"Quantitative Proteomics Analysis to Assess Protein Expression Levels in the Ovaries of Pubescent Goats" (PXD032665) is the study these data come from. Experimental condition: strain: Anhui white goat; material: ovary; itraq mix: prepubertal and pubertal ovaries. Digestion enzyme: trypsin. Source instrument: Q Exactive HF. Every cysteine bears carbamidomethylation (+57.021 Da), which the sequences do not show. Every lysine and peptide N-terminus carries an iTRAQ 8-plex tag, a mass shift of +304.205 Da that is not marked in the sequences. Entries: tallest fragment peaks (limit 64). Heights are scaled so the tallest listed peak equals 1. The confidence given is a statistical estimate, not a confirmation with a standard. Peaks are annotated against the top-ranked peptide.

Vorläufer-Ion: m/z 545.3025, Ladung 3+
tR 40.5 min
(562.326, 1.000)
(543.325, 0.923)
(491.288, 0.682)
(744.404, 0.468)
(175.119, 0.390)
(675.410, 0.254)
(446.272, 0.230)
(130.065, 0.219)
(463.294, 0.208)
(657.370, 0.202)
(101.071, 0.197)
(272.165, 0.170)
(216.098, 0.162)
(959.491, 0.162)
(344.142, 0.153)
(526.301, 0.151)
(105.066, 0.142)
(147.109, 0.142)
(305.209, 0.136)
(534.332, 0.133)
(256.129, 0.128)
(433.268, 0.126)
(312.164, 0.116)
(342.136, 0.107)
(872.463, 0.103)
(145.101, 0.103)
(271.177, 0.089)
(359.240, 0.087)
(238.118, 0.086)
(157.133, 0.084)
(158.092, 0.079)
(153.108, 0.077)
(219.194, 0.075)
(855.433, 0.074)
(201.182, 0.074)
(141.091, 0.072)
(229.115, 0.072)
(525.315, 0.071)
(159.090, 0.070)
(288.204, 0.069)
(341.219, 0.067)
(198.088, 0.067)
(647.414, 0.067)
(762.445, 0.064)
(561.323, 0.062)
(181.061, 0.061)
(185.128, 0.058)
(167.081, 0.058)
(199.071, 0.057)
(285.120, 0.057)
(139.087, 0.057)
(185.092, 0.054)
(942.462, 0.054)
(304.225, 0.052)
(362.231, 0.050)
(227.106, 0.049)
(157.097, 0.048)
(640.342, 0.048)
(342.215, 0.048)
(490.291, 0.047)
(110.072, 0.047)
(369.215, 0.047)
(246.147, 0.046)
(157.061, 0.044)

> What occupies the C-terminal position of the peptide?
It is arginine (R).

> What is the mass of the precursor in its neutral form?
1632.886 Da, where the mass equals 3 times (m/z − 1.00728).

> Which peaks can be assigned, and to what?
y_1 +R (175.119), y_2 +L (288.204), y_3 +A (359.240), y_4 +S (446.272), y_5 +P (543.325), y_5++ (272.165), y_6 +N (657.370), y_7 +S (744.404), y_8 +Q (872.463), y_9 +S (959.491), b_1 +W (491.288), b_2 +A (562.326), b_3 +L (675.410), b_4 +S (762.445), y_1-NH3 (158.092), y_2-NH3 (271.177), y_3-NH3 (342.215), y_5-H2O (525.315), y_5-NH3 (526.301), y_6-NH3 (640.342), y_8-NH3 (855.433), y_9-NH3 (942.462), a_1 (463.294), a_2 (534.332), a_3 (647.414), int. PS-CO (157.097), int. AL-CO (157.133), int. PS-H2O (167.081), int. PS (185.092), int. AL (185.128), int. SQ-H2O (198.088), int. SQ (216.098), int. PSA-H2O (238.118), int. PSA (256.129), int. PSAL (369.215), immonium Q (101.071), immonium W (159.090)

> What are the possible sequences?
1. WALSQSNPSALR, probability 99%

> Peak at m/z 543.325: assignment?
That's y_5 at m/z 543.325, in other words the last 5 residues (PSALR), charge 1+.

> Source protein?
Transitional endoplasmic reticulum ATPase (A0A8C2QVM3), residues 1039 to 1050; it is shared, with other genes numbering 6.